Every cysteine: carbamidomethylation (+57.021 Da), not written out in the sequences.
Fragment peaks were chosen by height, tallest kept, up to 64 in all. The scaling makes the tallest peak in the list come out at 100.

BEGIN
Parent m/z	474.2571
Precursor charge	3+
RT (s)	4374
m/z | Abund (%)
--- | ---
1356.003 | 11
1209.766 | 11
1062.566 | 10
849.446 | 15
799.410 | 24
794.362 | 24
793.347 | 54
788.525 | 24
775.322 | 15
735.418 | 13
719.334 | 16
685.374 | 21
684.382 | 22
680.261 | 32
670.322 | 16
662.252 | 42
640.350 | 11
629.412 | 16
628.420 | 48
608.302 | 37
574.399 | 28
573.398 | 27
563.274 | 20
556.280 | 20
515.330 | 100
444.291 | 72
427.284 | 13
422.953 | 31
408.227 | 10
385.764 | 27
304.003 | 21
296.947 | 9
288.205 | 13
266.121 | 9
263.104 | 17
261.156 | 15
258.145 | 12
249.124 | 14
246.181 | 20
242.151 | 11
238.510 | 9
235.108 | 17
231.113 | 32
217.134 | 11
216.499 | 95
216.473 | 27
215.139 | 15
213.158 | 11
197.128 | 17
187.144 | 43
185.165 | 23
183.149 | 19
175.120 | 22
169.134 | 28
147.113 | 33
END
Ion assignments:
515.330 → y5
444.291 → y4
793.347 → b7
628.420 → y6
662.252 → b6-H2O
680.261 → b6
175.120 → y1
775.322 → b7-H2O
288.205 → y2
242.151 → int. IAG
266.121 → b2
Call: HQDPDSLIAGVIR
P(correct): 0.99
PTMs: none; Calculated monoisotopic mass: 1419.7470 Da; Share of listed intensity explained: 31%; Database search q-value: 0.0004; Protein: TBC1 domain family member 17 (TBC1D17, F1N196); Organism: Bos taurus; Observed mass: 1419.749 Da; Order taken from the database: H1-Q2, D3-S6, G10-V11

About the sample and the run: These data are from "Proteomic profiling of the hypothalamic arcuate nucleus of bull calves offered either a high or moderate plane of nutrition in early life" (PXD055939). The sample derives from Bos taurus. Tissue homogenised with beads, protein extracted and digested with the PreOmics iST kit; peptides in 3% acetonitrile/0.1% formic acid analysed by label-free nanoLC-MS/MS on an M-Class UPLC coupled to a Q Exactive HF-X; MaxQuant/Andromeda search. Conditions of this sample: material: hypothalamic arcuate nucleus. Proteins were subjected to digestion with trypsin. The peptide ions were fragmented by HCD.